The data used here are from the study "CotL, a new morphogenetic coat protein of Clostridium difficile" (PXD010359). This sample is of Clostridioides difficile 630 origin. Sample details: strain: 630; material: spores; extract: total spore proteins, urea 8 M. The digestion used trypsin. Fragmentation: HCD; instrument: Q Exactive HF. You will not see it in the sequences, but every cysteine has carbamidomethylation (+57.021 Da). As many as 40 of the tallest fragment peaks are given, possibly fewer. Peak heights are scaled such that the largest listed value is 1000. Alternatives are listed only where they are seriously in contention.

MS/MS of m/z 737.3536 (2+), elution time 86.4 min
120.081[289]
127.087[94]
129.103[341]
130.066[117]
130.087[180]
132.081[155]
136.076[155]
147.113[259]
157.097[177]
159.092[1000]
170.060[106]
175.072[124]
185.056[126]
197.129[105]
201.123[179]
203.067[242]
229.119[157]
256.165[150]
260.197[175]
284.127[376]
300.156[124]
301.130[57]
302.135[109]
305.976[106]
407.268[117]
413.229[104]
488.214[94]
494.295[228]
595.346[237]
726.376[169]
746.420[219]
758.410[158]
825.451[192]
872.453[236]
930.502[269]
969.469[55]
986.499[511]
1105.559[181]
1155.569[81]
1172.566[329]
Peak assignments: 147.113 (y_1+ +K) | 260.197 (y_2+ +L) | 407.268 (y_3+ +F) | 494.295 (y_4+ +S) | 595.346 (y_5+ +T) | 758.410 (y_6+ +Y) | 872.453 (y_7+ +N) | 986.499 (y_8+ +N) | 1172.566 (y_9+ +W) | 203.067 (b_2+ +DS) | 302.135 (b_3+ +V) | 488.214 (b_4+ +W) | 129.103 (y_1-H2O+) | 130.087 (y_1-NH3+) | 969.469 (y_8-NH3+) | 185.056 (b_2-H2O+) | 284.127 (b_3-H2O+) | 175.072 (a_2+) | 301.130 (WN internal) | 120.081 (imm(F)) | 136.076 (imm(Y)) | 159.092 (imm(W))
Likeliest peptide: DSVWNNYTSFLK
Certainty: firm
Mods: none | Formula: C68H96N16O21 | Share of listed intensity explained: 67% | Cleavages seen: 10 of 11 | Order not shown by the fragments: D1-S2